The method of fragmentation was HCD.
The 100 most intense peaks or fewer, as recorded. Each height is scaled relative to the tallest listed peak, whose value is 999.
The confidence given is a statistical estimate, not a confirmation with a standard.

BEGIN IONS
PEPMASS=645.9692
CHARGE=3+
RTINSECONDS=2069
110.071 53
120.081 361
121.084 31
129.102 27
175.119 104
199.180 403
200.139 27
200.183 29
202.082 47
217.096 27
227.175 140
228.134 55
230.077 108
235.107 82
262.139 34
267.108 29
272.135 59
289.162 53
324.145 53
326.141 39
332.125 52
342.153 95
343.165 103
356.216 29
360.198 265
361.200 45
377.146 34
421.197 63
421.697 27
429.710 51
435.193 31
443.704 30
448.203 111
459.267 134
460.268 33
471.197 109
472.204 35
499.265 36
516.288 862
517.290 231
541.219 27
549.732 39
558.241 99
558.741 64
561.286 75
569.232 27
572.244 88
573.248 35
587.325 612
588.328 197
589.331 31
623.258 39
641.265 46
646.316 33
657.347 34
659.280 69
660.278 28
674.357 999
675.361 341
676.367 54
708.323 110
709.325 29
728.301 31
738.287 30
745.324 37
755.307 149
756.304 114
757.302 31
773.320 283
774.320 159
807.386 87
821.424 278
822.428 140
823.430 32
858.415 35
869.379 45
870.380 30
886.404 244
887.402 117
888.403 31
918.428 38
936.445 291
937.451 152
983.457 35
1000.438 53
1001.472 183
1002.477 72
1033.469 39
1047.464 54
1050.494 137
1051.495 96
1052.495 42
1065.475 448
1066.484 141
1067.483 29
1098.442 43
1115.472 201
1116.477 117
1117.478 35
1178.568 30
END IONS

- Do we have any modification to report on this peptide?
  None.

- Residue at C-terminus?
  R, arginine.

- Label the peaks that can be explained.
  - 110.071: immonium H
- 120.081: immonium F
- 121.084: immonium F isotope
- 175.119: y1+
- 200.139: int(NI-CO)
- 202.082: int(SN)
- 217.096: int(FS-H2O)
- 228.134: int(NI)
- 230.077: int(ND)
- 235.107: int(FS)
- 267.108: int(HE)
- 272.135: y2-NH3+
- 289.162: y2+
- 324.145: b3-H2O+
- 342.153: b3+
- 360.198: y3+
- 361.200: y3+ isotope
- 377.146: int(NDF)
- 435.193: b8-NH3++
- 443.704: b8++
- 459.267: y4+
- 460.268: y4+ isotope
- 471.197: b4+
- 472.204: b4+ isotope
- 499.265: y5-NH3+
- 516.288: y5+
- 517.290: y5+ isotope
- 549.732: b10-NH3++
- 558.241: b10++
- 558.741: b10++ isotope
- 572.244: b5+
- 573.248: b5+ isotope
- 587.325: y6+
- 588.328: y6+ isotope
- 589.331: y6+ 2nd isotope
- 623.258: b11-NH3++
- 641.265: b6-H2O+
- 659.280: b6+
- 660.278: b6+ isotope
- 674.357: y7+
- 675.361: y7+ isotope
- 676.367: y7+ 2nd isotope
- 745.324: a7+
- 755.307: b7-H2O+
- 756.304: b7-H2O+ isotope
- 757.302: b7-H2O+ 2nd isotope
- 773.320: b7+
- 774.320: b7+ isotope
- 821.424: y8+
- 822.428: y8+ isotope
- 823.430: y8+ 2nd isotope
- 869.379: b8-NH3+
- 870.380: b8-NH3+ isotope
- 886.404: b8+
- 887.402: b8+ isotope
- 888.403: b8+ 2nd isotope
- 936.445: y9+
- 937.451: y9+ isotope
- 1000.438: b9+
- 1033.469: y10-NH3+
- 1050.494: y10+
- 1051.495: y10+ isotope
- 1052.495: y10+ 2nd isotope
- 1098.442: b10-NH3+
- 1115.472: b10+
- 1116.477: b10+ isotope
- 1117.478: b10+ 2nd isotope

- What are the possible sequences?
  GFHETSNINDFSAGVANR - 0.99
Likely also present: LIEEVM(ox)IGEDK [z=2] - b2+ 227.175, y2+ 262.139, b3+ 356.216, y4+ 448.203, y5+ 561.286, y6+ 708.323, y7+ 807.386, y9+ 1065.475